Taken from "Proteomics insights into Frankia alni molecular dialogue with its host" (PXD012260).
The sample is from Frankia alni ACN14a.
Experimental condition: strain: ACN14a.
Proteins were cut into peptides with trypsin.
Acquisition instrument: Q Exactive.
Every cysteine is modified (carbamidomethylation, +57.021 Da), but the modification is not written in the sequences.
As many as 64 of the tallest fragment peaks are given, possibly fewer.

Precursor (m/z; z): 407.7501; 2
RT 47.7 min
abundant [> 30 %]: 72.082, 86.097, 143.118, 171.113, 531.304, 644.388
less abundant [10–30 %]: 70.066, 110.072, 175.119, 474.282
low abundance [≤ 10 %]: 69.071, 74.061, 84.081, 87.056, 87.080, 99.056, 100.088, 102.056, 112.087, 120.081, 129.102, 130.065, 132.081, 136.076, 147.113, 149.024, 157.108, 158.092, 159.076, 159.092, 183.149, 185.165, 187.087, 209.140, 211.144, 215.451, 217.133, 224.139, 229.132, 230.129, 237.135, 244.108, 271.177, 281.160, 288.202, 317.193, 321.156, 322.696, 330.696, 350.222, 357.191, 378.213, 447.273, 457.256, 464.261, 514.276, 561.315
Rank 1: AVIGWLR 99%
Modified residues: none
Chemical formula: C39H63N11O8
Calculated mass: 813.4861 Da
Share of listed intensity explained: 77%
Protein: Aminoglycoside phosphotransferase domain-containing protein (FRAAL4770, Q0RGH6)
Protein positions: 201-207
Organism: Frankia alni
Neutral mass: 813.486 Da
Residues the ladder does not order: A1-V2
Peak labels:
- 175.119: y1 +R
- 288.202: y2 +L
- 474.282: y3 +W
- 531.304: y4 +G
- 644.388: y5 +I
- 322.696: y5 2+
- 171.113: b2 +AV
- 157.108: y1-H2O
- 158.092: y1-NH3
- 271.177: y2-NH3
- 457.256: y3-NH3
- 514.276: y4-NH3
- 143.118: a2
- 244.108: GW internal
- 357.191: IGW internal
- 72.082: immonium V
- 86.097: immonium L/I
- 112.087: immonium R-NH3
- 159.092: immonium W